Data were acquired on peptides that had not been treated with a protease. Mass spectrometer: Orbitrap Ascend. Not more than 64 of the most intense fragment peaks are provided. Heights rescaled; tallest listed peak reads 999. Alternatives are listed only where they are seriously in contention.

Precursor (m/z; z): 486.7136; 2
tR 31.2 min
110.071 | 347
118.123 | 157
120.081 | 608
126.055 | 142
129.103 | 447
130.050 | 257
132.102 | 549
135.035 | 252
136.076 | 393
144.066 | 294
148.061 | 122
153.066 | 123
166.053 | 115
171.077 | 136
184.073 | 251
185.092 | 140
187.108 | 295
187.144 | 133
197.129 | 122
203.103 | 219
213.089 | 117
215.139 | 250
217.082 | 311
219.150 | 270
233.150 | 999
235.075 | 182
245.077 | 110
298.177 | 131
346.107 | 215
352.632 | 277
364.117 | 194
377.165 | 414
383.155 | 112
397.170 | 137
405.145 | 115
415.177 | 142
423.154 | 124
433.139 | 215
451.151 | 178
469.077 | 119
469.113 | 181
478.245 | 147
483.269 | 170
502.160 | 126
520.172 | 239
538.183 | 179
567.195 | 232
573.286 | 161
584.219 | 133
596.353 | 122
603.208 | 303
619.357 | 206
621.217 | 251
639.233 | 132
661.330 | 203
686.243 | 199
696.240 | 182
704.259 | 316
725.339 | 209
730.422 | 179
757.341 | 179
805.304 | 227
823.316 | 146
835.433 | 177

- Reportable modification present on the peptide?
  Yes, specifically oxidation on M3.

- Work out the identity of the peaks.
  132.10 y1; 215.14 y2-H2O; 217.08 b2; 233.15 y2; 346.11 b3-H2O; 364.12 b3; 377.17 int SSTT; 423.15 a4; 433.14 b4-H2O; 451.15 b4; 520.17 b5-H2O; 538.18 b5; 621.22 b6-H2O; 639.23 b6; 823.32 b8-H2O

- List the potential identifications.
  DTM[+15.9949]SSTTTL (99%)

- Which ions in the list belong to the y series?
  y1 and y2.

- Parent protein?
  Charged multivesicular body protein 1b (CHMP1B, Q7LBR1), residues 134 to 142.

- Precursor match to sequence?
  The deviation from the calculated m/z of 486.7131 is +0.9 ppm.